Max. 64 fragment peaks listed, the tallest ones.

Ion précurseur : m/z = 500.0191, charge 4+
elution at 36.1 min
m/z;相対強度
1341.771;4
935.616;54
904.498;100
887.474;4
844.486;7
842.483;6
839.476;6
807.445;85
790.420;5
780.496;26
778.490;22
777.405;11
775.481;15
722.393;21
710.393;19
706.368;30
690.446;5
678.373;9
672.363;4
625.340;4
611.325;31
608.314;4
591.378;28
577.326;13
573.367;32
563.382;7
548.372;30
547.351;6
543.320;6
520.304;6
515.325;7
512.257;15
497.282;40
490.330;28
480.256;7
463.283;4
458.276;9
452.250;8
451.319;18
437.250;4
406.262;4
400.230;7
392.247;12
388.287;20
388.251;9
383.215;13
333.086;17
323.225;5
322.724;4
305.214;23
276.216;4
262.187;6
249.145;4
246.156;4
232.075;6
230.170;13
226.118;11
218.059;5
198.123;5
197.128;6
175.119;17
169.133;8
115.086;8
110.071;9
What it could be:
#1 K[+304.2071]GTVAC[+57.0215]GDPPVVEHAR	65%
#2 [+304.2071]-KGTVAC[+57.0215]GDPPVVEHAR	35%
Observed mass: 1996.047 Da
Marked peaks (top candidate):
904.50: y8
807.45: y7
573.37: b3-H2O
611.33: y5
490.33: b2
591.38: b3
305.21: intact tag
710.39: y6
333.09: C[+57.0215]GD internal
175.12: y1
512.26: y4
383.22: y3
110.07: imm H
169.13: PV-CO internal
563.38: a3
232.08: AC[+57.0215] internal
197.13: PV internal
690.45: b4
790.42: y7-NH3
218.06: C[+57.0215]G internal
246.16: y2
608.31: b15^3
887.47: y8-NH3

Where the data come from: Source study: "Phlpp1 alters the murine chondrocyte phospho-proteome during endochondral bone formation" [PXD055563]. The material is from Mus musculus. Sample conditions: material: chondrocytes; extract: total protein (unenriched); fraction: 03. Proteins were subjected to digestion with trypsin. The experiment used Orbitrap Fusion Lumos as its mass spectrometer.